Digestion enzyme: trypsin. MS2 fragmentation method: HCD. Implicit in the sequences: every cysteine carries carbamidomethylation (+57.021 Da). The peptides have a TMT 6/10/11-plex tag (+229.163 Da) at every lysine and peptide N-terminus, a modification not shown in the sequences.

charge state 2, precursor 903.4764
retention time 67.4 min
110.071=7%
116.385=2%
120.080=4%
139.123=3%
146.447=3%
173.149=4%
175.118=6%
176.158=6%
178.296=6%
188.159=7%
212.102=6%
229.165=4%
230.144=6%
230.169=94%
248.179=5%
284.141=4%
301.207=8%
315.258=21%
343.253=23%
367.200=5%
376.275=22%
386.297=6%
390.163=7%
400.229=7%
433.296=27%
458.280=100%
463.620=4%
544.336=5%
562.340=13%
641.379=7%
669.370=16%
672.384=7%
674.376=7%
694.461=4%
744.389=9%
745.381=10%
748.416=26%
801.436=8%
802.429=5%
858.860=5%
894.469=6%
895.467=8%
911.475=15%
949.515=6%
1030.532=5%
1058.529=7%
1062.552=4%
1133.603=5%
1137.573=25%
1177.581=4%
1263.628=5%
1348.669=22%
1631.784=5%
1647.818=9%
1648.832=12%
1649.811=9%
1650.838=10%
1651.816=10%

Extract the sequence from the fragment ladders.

Converting the precursor at m/z 903.4764 (2+) to neutral mass gives 1804.938 Da.

Take water plus a proton (19.018) as the start and read the y series from the C-terminus:
y1 376.275: +357.257 = K(+229.16)
y2 433.296: +57.021 = G
y3 562.340: +129.044 = E
y4 748.416: +186.076 = W
y5 911.475: +163.059 = Y
y7 1137.573: +226.098 = maybe E + P; order not shown
y9 1348.669: +211.096 = maybe N + P; order not shown
Delta mass, final y ion to intact peptide (MH+): 457.28 = maybe D + L/I, or E + V, after taking off the terminal +229.16; order not shown

Series: b; read from: N-terminus; start: a proton (1.007):
b1 343.253: +342.246 = L/I with the terminal +229.16
b2 458.280: +115.027 = D
b4 669.370: +211.090 = maybe N + P; order not shown
b6 895.467: +226.097 = maybe E + P; order not shown
b7 1058.529: +163.062 = Y

Combined: LD[211.090][226.097]YWEGK. These steps give only the mass of each gap. Each L may be isoleucine.

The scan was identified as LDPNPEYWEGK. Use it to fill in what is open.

Gap 211.090 -> PN (211.096)
Gap 226.097 -> PE (226.095)
Peptide mass: 1804.940 Da (calculated).

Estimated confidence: 99%
Fragment annotation: 212.10 = internal-PN, 230.17 = tag ion, 315.26 = a1, 343.25 = b1, 376.28 = y1, 390.16 = internal-PEY, 433.30 = y2, 458.28 = b2, 562.34 = y3, 641.38 = a4, 669.37 = b4, 748.42 = y4, 894.47 = precursor-H2O++, 895.47 = b6, 911.48 = y5, 1030.53 = a7, 1058.53 = b7, 1137.57 = y7, 1348.67 = y9